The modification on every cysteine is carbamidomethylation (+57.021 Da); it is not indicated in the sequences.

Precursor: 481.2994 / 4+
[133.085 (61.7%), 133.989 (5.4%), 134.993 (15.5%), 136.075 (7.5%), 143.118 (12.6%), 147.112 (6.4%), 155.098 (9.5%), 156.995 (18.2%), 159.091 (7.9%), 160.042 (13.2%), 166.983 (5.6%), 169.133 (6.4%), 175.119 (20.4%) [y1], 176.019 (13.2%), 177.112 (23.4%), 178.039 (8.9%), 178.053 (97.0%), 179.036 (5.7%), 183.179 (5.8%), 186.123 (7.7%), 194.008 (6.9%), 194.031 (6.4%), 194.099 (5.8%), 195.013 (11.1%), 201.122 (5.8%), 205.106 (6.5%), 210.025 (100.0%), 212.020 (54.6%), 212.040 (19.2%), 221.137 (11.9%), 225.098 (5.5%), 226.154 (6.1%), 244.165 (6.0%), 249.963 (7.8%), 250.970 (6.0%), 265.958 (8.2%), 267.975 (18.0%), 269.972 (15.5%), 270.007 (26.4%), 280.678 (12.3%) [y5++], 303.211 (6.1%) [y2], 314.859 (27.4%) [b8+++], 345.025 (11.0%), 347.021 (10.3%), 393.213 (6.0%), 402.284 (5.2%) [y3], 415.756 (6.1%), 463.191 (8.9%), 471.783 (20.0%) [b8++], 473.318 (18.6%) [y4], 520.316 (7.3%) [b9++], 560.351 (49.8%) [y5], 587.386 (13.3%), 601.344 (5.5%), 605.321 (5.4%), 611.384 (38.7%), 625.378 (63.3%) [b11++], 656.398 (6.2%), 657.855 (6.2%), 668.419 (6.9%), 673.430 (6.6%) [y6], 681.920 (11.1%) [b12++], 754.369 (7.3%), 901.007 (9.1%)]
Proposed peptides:
1. LRGALFQRPPLISAVKR (prob. 99%)
Modified residues: none
Theoretical neutral mass: 1921.1738 Da
Error: -2.7 ppm
Cleavages seen: 8 of 16
Order not fixed by the main ion series: L1-R8, P10-L11

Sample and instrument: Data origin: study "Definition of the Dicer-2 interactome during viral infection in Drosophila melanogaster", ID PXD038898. The sample was sourced from Drosophila melanogaster. The sample: material: whole adult flies; extract: anti-GFP immunoprecipitate. The protease used was trypsin. Run on Q Exactive.